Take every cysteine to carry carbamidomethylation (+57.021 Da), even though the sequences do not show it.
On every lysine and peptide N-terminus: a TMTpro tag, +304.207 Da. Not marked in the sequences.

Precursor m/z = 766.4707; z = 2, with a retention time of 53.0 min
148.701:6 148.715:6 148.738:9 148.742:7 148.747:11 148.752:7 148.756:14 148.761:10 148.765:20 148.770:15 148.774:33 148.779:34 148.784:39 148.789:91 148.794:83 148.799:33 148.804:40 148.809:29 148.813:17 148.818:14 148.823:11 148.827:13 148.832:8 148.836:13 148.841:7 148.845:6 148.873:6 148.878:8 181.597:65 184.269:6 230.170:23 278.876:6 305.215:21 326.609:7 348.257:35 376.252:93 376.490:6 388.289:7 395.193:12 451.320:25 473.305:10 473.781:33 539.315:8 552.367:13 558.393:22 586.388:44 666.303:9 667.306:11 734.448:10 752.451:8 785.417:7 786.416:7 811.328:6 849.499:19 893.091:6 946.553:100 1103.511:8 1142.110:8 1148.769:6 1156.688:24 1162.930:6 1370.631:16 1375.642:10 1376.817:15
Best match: APLPPAETK - 99%
Modifications: only the fixed ones
Theoretical neutral mass: 1530.9267 Da
Error: +0.1 ppm
Share of listed intensity explained: 35%
Source protein: Cordon-bleu protein-like 1 (Cobll1, Q3UMF0)
Protein positions: 65-73
Neutral mass: 1530.927 Da
Residues whose order the peaks leave open: A6-E7
Fragment ions:
cleaved tag	305.215
a1	348.257
b1	376.252
PPAE internal	395.193
y1	451.320
b2	473.305
y6 2+	473.781
y2	552.367
a3	558.393
b3	586.388
y4	752.451
y5	849.499
y6	946.553
y8	1156.688

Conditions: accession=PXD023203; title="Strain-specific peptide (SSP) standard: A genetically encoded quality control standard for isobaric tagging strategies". The material is from Mus musculus. Enzymatic digestion was performed using trypsin. Acquisition: HCD on Orbitrap Eclipse.